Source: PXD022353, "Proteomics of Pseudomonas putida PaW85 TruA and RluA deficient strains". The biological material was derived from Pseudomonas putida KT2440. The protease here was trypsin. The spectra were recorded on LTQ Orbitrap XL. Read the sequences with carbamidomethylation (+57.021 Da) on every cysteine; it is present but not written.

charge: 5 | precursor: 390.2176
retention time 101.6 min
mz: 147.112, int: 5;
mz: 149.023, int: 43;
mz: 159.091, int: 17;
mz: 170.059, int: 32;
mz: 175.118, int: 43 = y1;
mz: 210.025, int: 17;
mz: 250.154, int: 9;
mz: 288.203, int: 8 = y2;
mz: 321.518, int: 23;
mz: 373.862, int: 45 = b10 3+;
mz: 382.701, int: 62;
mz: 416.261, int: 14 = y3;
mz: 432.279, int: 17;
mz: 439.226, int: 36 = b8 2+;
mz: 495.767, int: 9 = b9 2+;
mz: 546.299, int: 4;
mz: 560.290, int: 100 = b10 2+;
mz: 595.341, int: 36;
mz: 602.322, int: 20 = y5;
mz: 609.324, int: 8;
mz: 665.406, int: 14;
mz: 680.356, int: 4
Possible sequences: {"RRNNAAHGIEIIGEQLR": "high, 90%"}
Modified residues: none
Elemental formula: C81H139N31O25
Error: -2.2 ppm
Explained intensity: 49%
Bond coverage: 7 of 16
From protein: Ketol-acid reductoisomerase (NADP(+)) (ilvC, Q88DZ0)
Residues: 305-321
Protein's organism: Pseudomonas putida